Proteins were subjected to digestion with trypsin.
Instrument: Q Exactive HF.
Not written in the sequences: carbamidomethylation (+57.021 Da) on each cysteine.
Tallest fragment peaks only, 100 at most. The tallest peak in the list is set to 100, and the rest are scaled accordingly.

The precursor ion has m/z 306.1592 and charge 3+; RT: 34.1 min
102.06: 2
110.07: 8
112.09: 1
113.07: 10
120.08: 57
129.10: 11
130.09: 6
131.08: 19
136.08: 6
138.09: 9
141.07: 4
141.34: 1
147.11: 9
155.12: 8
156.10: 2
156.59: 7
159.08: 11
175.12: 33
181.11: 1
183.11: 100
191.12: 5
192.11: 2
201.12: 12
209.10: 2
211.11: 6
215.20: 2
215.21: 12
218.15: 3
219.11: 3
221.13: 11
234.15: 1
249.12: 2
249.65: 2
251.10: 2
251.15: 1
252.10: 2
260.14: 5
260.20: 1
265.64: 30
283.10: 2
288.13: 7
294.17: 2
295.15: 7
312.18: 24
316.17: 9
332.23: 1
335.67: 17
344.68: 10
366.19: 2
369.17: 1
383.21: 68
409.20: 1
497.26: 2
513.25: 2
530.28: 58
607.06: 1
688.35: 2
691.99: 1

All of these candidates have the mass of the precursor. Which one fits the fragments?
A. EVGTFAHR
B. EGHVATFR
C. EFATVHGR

Choice A (EVGTFAHR). Matched ions (b and y): 10 for A, 1 for B and 1 for C.

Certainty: high
Peak labels: y3 at 383.21, y4 at 530.28, Imm-F at 120.08, y1 at 175.12, y4++ at 265.64, y2 at 312.18, internal-GT-CO at 131.08, y6-H2O++ at 335.67, a2 at 201.12, internal-GT at 159.08, internal-TF-CO at 221.13, y6++ at 344.68, y5++ at 316.17, Imm-H at 110.07, y2-NH3 at 295.15, y2++ at 156.59, b2-H2O at 211.11, internal-FA-CO at 191.12, internal-GT-H2O at 141.07, internal-FA at 219.11, y6 at 688.35, internal-AH at 209.10, a1 at 102.06, y3++ at 192.11, y2-H2O at 294.17, y3-NH3 at 366.19, internal-TF at 249.12, y4-NH3 at 513.25, b4-H2O at 369.17, Imm-R-NH3 at 112.09, internal-AH-CO at 181.11